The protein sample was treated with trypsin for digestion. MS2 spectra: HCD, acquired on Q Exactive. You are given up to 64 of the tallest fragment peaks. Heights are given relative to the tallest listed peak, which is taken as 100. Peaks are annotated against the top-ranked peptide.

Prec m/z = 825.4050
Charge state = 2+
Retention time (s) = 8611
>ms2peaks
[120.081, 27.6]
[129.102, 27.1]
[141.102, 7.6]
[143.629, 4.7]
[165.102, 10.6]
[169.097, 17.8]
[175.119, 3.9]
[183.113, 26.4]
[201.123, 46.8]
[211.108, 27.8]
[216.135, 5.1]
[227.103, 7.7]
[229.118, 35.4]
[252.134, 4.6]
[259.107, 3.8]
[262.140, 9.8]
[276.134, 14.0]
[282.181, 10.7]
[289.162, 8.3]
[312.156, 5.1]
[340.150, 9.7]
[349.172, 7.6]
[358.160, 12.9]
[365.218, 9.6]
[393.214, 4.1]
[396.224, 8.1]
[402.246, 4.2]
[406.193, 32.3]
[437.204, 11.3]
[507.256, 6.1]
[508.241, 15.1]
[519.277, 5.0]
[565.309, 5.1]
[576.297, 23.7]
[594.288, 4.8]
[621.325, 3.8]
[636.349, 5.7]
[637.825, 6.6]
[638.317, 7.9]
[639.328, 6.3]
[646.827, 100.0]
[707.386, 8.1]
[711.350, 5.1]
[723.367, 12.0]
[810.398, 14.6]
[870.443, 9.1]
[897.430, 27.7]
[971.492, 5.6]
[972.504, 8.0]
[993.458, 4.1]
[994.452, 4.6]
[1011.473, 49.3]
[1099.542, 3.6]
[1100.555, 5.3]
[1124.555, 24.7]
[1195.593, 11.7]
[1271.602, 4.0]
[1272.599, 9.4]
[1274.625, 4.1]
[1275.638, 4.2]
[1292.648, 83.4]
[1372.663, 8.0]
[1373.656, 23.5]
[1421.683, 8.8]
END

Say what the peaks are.
y2 +KD (262.140), y3 +S (349.172), y4 +G (406.193), y5 +L (519.277), y6 +G (576.297), y7 +F (723.367), y8 +S (810.398), y9 +S (897.430), y10 +N (1011.473), y11 +L (1124.555), y12 +A (1195.593), y13 +P (1292.648), y13++ (646.827), y14 +E (1421.683), y14++ (711.350), b2 +EV (229.118), b3 +E (358.160), b6 +PAL (639.328), y10-H2O (993.458), y10-NH3 (994.452), y13-H2O (1274.625), y13-H2O++ (637.825), y13-NH3++ (638.317), b2-H2O (211.108), b3-H2O (340.150), b4-H2O (437.204), b5-H2O (508.241), b6-H2O (621.325), a2 (201.123), PA-CO internal (141.102), PA internal (169.097), SK internal (216.135), EP internal (227.103), PAL internal (282.181), PALN internal (396.224), immonium F (120.081), y13-H2O 13C (1275.638)

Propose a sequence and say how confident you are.
EVEPALNSSFGLGSKD 99%